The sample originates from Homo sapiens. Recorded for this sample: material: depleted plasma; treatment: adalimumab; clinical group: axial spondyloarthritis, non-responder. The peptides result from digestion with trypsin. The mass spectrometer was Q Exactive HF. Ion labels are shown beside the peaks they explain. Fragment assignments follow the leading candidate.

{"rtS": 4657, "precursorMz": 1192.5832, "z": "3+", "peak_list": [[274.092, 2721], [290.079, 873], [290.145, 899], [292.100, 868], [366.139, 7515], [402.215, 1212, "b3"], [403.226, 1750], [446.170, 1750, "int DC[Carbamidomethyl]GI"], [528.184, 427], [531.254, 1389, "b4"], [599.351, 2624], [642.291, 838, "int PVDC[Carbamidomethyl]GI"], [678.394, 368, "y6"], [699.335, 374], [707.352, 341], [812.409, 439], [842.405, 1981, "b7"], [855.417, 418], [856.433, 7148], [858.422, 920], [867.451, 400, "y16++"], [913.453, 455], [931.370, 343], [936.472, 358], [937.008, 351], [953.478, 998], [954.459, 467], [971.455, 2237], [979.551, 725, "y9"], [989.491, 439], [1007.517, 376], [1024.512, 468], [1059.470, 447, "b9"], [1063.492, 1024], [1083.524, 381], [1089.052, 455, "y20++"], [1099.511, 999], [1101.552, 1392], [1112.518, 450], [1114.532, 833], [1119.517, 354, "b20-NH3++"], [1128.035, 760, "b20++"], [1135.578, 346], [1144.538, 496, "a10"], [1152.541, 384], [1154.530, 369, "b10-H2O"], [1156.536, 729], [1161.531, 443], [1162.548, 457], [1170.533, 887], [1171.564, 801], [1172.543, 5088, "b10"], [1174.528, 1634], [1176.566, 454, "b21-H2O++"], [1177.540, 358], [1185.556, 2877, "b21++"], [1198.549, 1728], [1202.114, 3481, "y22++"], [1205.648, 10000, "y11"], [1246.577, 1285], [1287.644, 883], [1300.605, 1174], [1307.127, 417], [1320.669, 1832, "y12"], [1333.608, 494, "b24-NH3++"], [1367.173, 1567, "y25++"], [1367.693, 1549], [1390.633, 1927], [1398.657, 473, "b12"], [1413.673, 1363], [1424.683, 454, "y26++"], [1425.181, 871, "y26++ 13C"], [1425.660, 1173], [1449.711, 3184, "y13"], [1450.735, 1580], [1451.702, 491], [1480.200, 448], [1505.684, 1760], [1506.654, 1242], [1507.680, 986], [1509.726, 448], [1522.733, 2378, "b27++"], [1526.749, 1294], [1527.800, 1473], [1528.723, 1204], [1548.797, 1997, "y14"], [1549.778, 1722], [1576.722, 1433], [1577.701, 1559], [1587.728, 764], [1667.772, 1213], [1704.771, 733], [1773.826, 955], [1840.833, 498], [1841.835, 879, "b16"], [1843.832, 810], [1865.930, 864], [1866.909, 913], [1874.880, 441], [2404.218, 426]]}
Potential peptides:
  LKC[Carbamidomethyl]Q[Deamidated]PVDC[Carbamidomethyl]GIPESIENGKVEDPESTLFGSVIR selected as M+1 (0.90)
Modifications: carbamidomethylation on C3, deamidation on Q4 and carbamidomethylation on C8; Chemical formula: C153H248N40O54S2; Calculated monoisotopic mass: 3573.7331 Da; Cleavages seen: 15 of 31; Source protein: Complement C1s subcomponent (C1S, P09871); Residues: 352-383; Taxon: Homo sapiens; Measured neutral mass: 3574.728 Da (M+1 peak)